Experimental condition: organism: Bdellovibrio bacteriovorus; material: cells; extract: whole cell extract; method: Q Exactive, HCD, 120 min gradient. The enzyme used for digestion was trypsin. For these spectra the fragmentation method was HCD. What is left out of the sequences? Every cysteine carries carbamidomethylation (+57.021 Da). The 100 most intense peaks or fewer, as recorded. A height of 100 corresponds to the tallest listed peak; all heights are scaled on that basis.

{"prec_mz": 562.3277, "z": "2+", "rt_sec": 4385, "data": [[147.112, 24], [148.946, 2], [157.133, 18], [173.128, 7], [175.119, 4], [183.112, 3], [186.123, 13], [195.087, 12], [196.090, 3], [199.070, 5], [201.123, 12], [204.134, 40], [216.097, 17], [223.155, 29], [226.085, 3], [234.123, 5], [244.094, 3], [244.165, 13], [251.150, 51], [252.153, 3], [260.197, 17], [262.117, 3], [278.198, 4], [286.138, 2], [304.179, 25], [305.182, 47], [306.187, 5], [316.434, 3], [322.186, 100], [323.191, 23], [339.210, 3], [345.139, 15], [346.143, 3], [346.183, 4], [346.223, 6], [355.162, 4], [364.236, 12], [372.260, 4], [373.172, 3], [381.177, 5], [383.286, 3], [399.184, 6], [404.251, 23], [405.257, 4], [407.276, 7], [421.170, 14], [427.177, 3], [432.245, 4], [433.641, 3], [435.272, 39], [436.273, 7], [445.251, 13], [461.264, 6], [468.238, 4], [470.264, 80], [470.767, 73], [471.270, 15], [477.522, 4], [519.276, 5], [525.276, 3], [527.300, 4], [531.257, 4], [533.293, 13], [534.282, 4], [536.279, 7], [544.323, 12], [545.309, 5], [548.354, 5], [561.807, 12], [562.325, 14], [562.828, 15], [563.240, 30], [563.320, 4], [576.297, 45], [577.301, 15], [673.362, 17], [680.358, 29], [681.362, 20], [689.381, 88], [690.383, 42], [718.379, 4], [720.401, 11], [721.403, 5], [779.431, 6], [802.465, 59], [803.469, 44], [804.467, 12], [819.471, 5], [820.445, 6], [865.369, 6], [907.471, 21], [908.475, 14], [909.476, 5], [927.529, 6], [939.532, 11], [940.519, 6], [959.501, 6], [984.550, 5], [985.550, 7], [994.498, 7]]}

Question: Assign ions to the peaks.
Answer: [(147.112, "y1"), (157.133, "a2"), (173.128, "int(VT-CO)"), (183.112, "int(VT-H2O)"), (186.123, "y2-H2O"), (201.123, "int(VT)"), (204.134, "y2"), (223.155, "int(LH-CO)"), (251.150, "int(LH)"), (252.153, "int(LH) 13C"), (286.138, "int(IGD)"), (304.179, "b3-H2O"), (305.182, "y3"), (306.187, "y3 13C"), (322.186, "b3"), (323.191, "b3 13C"), (364.236, "int(LHL)"), (373.172, "int(GDVT)"), (404.251, "y4"), (405.257, "y4 13C"), (407.276, "a4"), (435.272, "b4"), (436.273, "b4 13C"), (461.264, "y9-H2O++"), (470.264, "y9++"), (470.767, "y9++ 13C"), (471.270, "y9++ 13C2"), (519.276, "y5"), (548.354, "b5"), (562.325, "precursor++"), (562.828, "precursor++ 13C"), (576.297, "y6"), (577.301, "y6 13C"), (689.381, "y7"), (690.383, "y7 13C"), (720.401, "b7"), (721.403, "b7 13C"), (802.465, "y8"), (803.469, "y8 13C"), (804.467, "y8 13C2"), (819.471, "b8"), (939.532, "y9")]

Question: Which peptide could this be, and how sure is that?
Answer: ALHLIGDVTGK
ID confidence: secure